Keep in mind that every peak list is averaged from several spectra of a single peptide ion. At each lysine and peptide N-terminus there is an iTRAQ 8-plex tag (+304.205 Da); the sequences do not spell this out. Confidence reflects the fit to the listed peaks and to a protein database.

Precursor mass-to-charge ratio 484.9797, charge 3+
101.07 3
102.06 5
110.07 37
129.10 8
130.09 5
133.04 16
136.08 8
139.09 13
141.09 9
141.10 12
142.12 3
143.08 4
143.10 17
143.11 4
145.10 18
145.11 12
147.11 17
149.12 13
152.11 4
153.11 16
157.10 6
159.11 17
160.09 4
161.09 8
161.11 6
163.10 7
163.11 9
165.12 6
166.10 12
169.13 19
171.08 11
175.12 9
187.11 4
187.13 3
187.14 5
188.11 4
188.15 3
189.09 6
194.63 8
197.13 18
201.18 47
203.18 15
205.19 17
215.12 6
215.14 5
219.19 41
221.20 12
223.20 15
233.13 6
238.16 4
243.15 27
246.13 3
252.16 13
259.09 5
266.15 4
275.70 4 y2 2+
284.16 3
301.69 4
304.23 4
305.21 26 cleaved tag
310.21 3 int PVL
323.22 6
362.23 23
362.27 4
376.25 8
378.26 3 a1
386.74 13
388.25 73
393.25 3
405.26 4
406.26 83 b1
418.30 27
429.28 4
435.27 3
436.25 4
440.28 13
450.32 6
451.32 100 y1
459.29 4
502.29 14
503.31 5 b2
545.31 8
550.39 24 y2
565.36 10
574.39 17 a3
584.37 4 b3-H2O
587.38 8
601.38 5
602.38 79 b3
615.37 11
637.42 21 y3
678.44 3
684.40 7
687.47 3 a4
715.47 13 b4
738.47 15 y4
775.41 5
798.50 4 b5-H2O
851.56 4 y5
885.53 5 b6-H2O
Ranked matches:
1. TPVLTSVK 0.99
Modified residues: only the fixed ones
Elemental formula: C52[13C]14H117N15[15N]2O18
Calculated monoisotopic mass: 1451.9173 Da
Share of listed intensity explained: 32%
Cleavages seen: 7 of 7
Protein: Aspartate aminotransferase (aspC, P00509)
Order not shown by the fragments: none

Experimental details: The sample comes from Escherichia coli. The experiment used HCD for fragmentation.